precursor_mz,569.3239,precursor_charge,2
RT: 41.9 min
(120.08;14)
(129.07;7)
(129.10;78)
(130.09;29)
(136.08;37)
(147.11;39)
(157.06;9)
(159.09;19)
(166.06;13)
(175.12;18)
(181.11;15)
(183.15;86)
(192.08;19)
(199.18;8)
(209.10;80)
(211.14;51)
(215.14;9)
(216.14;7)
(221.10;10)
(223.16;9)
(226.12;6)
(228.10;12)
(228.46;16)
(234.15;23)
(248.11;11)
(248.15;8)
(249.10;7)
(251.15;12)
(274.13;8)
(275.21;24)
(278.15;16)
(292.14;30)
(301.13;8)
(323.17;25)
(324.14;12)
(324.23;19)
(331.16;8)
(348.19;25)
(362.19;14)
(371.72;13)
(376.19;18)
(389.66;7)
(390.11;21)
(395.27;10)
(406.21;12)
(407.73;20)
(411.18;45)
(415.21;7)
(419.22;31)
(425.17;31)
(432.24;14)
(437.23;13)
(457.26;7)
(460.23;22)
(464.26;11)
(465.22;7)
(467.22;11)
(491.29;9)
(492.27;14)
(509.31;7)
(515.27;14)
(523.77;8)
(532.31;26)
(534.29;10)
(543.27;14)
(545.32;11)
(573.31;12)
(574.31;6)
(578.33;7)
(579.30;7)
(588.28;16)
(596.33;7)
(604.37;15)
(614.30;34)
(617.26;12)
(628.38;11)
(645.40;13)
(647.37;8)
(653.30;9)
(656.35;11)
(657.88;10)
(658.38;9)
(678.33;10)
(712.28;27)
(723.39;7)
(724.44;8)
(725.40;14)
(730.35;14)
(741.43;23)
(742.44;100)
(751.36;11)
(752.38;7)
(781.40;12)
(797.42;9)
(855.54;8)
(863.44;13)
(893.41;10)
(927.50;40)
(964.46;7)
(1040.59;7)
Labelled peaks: 147.11 -> y(1) | 275.21 -> y(2) | 491.29 -> y(4) | 604.37 -> y(5) | 741.43 -> y(6) | 927.50 -> y(7) | 464.26 -> y(7)^2 | 1040.59 -> y(8) | 211.14 -> b(2) | 534.29 -> b(4) | 647.37 -> b(5) | 863.44 -> b(7) | 129.10 -> y(1)-18 | 130.09 -> y(1)-17 | 183.15 -> a(2) | 437.23 -> int. IWH | 467.22 -> int. HLTD | 159.09 -> immonium W
ID: PIWHLTDKK - firm
Modifications: none
Formula: C54H84N14O13
Matched intensity: 27%
Source protein: Double-stranded RNA-specific adenosine deaminase (ADAR, P55265)
Protein's organism: Homo sapiens

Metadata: The analysed material came from Homo sapiens. Pull-down of endogenously NeonGreen-tagged DNA polymerase theta (Polθ) from nuclear extracts of HEK-293T knock-in cells to identify its binding partners, compared with the same beads incubated in extracts of untagged parental HEK cells. The study addresses how Polθ repairs DNA double-strand breaks in mitosis and interacts with homologous recombination proteins; three independent experiments were analysed. Experimental condition: strain: HEK-293T; material: nuclear extract; extract: mNeonGreen-Trap immunoprecipitation. Peptides were produced with trypsin as the protease. Fragment spectra were generated by HCD and measured on Orbitrap Exploris 480.